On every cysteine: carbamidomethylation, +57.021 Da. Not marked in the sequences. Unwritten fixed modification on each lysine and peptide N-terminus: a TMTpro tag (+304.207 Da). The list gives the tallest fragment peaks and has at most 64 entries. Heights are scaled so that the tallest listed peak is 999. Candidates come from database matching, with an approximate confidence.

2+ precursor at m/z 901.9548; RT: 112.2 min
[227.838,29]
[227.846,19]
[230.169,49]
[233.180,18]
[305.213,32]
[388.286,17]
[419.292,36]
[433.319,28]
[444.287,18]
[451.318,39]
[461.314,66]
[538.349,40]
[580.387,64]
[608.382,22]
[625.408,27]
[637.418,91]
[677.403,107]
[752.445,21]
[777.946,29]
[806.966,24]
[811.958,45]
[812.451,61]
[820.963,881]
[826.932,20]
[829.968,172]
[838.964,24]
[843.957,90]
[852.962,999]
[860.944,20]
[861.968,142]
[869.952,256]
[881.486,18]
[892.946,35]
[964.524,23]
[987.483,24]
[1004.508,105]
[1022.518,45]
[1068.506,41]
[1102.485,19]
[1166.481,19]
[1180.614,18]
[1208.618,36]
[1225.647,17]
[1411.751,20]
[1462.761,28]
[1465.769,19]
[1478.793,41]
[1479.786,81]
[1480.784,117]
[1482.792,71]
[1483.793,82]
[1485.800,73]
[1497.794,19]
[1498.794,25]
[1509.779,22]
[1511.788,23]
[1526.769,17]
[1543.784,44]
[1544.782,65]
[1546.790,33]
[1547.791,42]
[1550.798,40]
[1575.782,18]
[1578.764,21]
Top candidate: RFS(ph)M(ox)EDVSK
Estimated confidence: 99%
Lower-ranked matches: none
Modifications: phosphorylation on S3 and oxidation on M4; Elemental formula: C62[13C]14H126N15[15N]4O26PS; Calculated monoisotopic mass: 1801.8931 Da; Precursor error: +1.1 ppm; Source protein: Cyclin-dependent kinase 18 (CDK18, Q07002); Order taken from the database: S3-M4
Annotation:
- 852.962: prec-H3PO4++
- 869.952: prec-CH4SO++
- 677.403: b3-H3PO4
- 637.418: y3
- 461.314: b1
- 580.387: a2
- 1068.506: b6-H3PO4
- 538.349: y2
- 451.318: y1
- 892.946: prec-H2O++
- 305.213: whole tag
- 433.319: a1
- 964.524: y6-CH4SO
- 608.382: b2
- 752.445: y4
- 1102.485: b6-CH4SO
- 1166.481: b6
- 881.486: y5

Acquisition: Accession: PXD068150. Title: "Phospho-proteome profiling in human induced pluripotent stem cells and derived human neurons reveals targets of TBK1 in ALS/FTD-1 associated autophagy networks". Species sampled: Homo sapiens. Experimental condition: method: TMTpro 18-plex, Orbitrap HCD MS2. The protease used was trypsin. Peptide fragmentation: HCD.